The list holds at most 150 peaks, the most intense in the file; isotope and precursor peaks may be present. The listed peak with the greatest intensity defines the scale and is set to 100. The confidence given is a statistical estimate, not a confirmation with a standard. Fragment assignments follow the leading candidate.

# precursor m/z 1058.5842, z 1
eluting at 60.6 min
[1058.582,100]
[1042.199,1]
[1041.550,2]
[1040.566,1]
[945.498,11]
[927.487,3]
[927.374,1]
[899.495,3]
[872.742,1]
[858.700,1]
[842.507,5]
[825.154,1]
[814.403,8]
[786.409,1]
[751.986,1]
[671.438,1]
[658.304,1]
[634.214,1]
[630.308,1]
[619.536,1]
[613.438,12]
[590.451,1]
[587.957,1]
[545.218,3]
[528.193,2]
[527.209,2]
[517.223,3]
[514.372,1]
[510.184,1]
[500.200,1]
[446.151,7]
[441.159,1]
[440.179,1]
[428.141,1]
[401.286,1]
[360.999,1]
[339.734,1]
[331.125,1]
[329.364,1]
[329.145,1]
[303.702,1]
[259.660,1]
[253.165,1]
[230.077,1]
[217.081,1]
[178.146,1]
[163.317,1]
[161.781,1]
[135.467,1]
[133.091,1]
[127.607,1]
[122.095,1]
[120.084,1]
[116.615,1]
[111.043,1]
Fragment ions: 401.286 y(3) +RLI | 514.372 y(4) +I | 613.438 y(5) +V | 842.507 y(7) +ND | 217.081 b(2) +SE | 331.125 b(3) +N | 446.151 b(4) +D | 545.218 b(5) +V | 658.304 b(6) +I | 814.403 b(7) +R | 927.487 b(8) +L | 428.141 b(4)-H2O | 527.209 b(5)-H2O | 528.193 b(5)-NH3 | 517.223 a(5) | 630.308 a(6) | 786.409 a(7) | 899.495 a(8) | 1040.566 prec-H2O | 1041.550 prec-NH3 | 1058.582 prec | 230.077 internal ND | 329.145 internal NDV
Peptide call: SENDVIRLI
Confidence: near certain, 99%
Other contenders: n/a
Formula: C45H79N13O16
Calculated mass: 1057.5768 Da
Error: +0.1 ppm
Intensity explained: 83%
Bond coverage: 7 of 8
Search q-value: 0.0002
Measured neutral mass: 1057.577 Da

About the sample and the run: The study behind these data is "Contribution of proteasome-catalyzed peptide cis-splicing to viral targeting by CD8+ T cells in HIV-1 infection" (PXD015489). The sample was obtained from Homo sapiens. The sample: strain: C8166; material: T cell line cells; treatment: HIV-1 IIIB infection; extract: HLA class I-bound peptides (W6/32 immunoprecipitation). Take into account that no protease digestion was applied to these peptides. Acquired on Orbitrap Fusion Lumos.